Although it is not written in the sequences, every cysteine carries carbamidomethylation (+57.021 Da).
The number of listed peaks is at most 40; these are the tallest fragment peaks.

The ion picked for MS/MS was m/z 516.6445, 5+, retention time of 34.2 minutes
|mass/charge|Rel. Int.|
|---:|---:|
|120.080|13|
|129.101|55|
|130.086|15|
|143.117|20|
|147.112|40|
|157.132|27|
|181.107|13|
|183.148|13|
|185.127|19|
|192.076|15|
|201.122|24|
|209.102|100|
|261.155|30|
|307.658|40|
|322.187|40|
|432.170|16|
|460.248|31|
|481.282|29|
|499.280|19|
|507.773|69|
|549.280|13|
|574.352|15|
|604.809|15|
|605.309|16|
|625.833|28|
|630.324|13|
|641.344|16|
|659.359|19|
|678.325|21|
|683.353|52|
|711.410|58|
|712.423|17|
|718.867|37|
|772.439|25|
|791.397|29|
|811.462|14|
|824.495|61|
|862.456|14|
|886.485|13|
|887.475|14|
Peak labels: 120.080: imm(F), 129.101: y1-H2O, 130.086: y1-NH3, 147.112: y1, 432.170: b3, 604.809: y10++, 605.309: y10++ 13C
Possible peptides:
#1 FHM[Oxidation]PIDLENEEDADKVEEFKK (confidence 60%)

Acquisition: Source organism: Caenorhabditis elegans. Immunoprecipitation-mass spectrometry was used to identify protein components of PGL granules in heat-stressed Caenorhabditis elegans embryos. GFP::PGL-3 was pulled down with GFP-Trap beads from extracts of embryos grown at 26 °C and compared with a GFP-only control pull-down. Conditions of this sample: material: embryos; treatment: heat stress (26 °C); extract: GFP-Trap immunoprecipitation. Digestion: trypsin. MS/MS on Orbitrap Exploris 480, fragmentation by HCD.